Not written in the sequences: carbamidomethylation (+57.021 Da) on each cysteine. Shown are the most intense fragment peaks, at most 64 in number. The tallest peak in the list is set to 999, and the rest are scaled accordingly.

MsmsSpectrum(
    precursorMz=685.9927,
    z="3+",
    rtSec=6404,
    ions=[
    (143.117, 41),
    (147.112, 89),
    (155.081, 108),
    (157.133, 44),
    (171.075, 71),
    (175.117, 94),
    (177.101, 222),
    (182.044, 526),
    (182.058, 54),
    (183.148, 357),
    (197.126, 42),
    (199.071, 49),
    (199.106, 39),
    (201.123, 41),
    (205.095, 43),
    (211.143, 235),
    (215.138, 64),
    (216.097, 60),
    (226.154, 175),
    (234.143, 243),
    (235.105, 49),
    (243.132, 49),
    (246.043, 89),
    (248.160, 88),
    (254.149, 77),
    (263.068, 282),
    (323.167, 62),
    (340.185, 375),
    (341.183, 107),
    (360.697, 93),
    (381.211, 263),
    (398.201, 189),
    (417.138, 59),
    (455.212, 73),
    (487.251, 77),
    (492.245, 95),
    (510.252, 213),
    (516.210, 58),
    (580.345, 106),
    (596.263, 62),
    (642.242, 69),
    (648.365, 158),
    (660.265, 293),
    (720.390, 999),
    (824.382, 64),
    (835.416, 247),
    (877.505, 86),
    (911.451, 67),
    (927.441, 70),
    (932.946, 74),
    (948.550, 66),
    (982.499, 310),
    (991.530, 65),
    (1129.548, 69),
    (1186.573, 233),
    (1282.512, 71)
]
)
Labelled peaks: y1 +K 147.112 | y2 +S 234.143 | y3 +F 381.211 | y4 +E 510.252 | y6 +PL 720.390 | y6^2 360.697 | y7 +D 835.416 | y9 +FF 1129.548 | y10 +G 1186.573 | b2 +DM(+15.99) 263.068 | b4 +PG 417.138 | b5 +V 516.210 | b7 +SG 660.265 | y4-18 492.245 | b2-64 199.071 | b7-64 596.263 | internal PG 155.081 | internal GF-28 177.101 | internal PI-28 183.148 | internal GF 205.095 | internal PI 211.143 | internal LE-28 215.138 | internal FS 235.105 | internal LE 243.132 | internal PGV 254.149 | internal PLE 340.185 | internal PGVS 341.183 | internal PGVSG 398.201 | internal DPLE 455.212 | internal PLEF 487.251
Likeliest peptide: DM(+15.99)PGVSGPIGFFDPLEFSK
Reliability: high
Mods: oxidation on M2
Formula: C95H138N20O29S
Error: -4.7 ppm
Matched intensity: 67%
Bonds covered: 12 of 18
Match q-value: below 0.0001
From protein: Uncharacterized protein (PANT1444_LOCUS16800, A0A7S0F3J5)
Location: 52-70
Species: Phaeocystis antarctica
Order taken from the database: D1-M2, P3-G4, S6-G7, P8-I9, P14-L15

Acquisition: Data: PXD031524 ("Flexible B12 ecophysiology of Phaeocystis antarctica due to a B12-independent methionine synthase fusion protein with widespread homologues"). Biological source: Phaeocystis antarctica. The study examines how the Antarctic haptophyte Phaeocystis antarctica responds to a matrix of iron and vitamin B12 conditions, testing whether it requires B12. Cultures were analysed by label-free shotgun proteomics with proteogenomics, which detected a B12-independent methionine synthase fusion protein (MetE-fusion). Proteins were subjected to digestion with trypsin. Instrument: Q Exactive.